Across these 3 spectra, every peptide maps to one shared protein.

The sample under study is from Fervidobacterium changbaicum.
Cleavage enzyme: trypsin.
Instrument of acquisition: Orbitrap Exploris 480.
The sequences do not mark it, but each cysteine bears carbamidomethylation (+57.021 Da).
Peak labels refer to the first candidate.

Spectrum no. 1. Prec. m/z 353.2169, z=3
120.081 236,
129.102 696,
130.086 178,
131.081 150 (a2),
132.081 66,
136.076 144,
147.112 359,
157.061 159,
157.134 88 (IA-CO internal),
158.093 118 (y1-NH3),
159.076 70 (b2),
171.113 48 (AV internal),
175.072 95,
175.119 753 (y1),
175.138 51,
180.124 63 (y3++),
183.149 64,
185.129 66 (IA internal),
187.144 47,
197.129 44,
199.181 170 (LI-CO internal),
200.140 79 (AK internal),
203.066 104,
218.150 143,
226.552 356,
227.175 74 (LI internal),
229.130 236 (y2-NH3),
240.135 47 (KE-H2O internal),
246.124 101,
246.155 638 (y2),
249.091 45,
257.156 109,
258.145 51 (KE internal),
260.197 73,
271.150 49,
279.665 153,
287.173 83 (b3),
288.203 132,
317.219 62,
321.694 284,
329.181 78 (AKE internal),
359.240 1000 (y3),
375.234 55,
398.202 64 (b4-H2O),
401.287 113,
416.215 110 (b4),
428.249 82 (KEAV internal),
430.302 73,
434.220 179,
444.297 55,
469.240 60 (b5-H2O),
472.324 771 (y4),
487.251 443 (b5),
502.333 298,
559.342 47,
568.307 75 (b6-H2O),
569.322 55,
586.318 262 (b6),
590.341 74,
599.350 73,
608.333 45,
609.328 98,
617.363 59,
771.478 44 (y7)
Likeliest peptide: SAKEAVLIAR
Assignment confidence: very high

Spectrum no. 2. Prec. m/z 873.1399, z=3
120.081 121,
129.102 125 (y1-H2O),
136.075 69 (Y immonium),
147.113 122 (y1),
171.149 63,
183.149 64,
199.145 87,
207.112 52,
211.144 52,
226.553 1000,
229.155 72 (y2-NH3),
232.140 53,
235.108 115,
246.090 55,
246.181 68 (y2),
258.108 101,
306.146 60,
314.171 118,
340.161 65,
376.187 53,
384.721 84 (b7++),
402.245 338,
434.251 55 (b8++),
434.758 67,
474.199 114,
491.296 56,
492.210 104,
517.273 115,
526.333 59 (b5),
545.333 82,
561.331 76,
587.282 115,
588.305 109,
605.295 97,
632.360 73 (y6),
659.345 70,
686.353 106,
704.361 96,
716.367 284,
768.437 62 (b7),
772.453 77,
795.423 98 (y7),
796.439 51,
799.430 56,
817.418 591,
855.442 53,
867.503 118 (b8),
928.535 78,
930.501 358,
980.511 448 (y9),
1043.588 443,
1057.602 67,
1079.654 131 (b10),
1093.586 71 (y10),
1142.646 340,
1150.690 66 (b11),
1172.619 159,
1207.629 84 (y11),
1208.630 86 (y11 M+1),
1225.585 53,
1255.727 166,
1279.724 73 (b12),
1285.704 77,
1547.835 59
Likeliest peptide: KLANVQNVLVAEMNLGQYASEVVK
Assignment confidence: very high

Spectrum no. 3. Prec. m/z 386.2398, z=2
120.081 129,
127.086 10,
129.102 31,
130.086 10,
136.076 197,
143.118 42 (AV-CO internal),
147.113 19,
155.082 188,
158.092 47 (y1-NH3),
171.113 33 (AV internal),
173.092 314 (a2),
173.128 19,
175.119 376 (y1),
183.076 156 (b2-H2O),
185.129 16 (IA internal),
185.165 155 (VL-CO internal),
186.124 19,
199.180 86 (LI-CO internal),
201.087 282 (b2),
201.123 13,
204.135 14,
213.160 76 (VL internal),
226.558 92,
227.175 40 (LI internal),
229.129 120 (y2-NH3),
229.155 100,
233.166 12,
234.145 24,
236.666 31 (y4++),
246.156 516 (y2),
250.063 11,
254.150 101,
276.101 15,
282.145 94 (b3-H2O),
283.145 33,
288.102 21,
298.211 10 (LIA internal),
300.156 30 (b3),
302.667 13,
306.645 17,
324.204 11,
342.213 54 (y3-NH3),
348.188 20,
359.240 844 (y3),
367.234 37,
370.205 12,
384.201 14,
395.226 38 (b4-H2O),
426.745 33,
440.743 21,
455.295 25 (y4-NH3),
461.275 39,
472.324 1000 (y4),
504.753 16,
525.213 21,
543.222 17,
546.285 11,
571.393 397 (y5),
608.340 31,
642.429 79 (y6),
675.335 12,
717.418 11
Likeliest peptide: EAVLIAR
Assignment confidence: very high

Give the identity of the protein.
2-oxoacid:acceptor oxidoreductase subunit alpha (CBS1_05665, A0ABX5QS80).

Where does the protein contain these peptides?
SAKEAVLIAR (294-303), EAVLIAR (297-303), KLANVQNVLVAEMNLGQYASEVVK (328-351).

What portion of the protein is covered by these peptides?
Sequence coverage is 9% (34 of 389 residues).